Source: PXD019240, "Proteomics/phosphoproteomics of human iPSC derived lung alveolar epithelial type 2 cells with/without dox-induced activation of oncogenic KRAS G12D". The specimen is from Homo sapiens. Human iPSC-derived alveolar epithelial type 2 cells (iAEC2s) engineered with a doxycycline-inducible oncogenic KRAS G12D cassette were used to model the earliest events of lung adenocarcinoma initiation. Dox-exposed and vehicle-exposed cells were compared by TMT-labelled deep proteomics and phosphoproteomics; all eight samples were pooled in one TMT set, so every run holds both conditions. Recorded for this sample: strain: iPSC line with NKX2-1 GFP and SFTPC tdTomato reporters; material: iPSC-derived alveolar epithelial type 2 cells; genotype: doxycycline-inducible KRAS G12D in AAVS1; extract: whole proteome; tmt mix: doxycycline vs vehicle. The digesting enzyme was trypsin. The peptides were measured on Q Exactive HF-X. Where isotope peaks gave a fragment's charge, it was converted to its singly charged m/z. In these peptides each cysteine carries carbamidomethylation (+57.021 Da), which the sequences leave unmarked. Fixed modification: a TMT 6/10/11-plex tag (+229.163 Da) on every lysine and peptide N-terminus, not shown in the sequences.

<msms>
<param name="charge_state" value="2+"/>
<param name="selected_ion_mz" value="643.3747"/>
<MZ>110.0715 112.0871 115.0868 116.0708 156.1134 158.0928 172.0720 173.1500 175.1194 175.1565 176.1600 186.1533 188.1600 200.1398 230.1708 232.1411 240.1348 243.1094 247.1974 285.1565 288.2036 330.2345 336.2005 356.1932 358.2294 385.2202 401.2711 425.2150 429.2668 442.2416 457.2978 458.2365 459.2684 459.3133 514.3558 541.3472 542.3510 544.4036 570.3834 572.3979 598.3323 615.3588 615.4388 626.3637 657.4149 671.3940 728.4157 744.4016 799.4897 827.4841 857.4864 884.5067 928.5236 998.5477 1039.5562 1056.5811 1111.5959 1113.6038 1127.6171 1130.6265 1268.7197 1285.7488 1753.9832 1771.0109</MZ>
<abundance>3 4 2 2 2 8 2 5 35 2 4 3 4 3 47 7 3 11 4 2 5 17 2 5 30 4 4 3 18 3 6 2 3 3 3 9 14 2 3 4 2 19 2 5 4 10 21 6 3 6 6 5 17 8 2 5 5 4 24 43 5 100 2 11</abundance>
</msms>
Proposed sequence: QAIEGVGNLR
Conf.: 0.99
PTMs: only the fixed ones
Molecular formula: C52[13C]4H97N16[15N]O17
Calculated mass: 1284.7353 Da
Precursor mass error: -0.3 ppm
Share of listed intensity explained: 66%
Cleavages seen: 9 of 9
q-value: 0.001
Precursor neutral mass: 1284.735 Da
Order taken from the database: none
Identified fragments: 1285.7488 [parent], 230.1708 [cleaved tag], 175.1194 [y1], 358.2294 [b1], 728.4157 [b5], 615.3588 [y6], 429.2668 [b2], 928.5236 [y9], 330.2345 [a1], 542.3510 [b3], 671.3940 [b4], 998.5477 [b8], 158.0928 [y1-17], 857.4864 [y8], 744.4016 [y7], 827.4841 [b6], 884.5067 [b7], 288.2036 [y2], 112.0871 [imm(R-17)], 385.2202 [y3-17], 401.2711 [a2], 799.4897 [a6], 442.2416 [y4-17], 514.3558 [a3], 459.2684 [y4], 598.3323 [y6-17], 285.1565 [int(GNL)]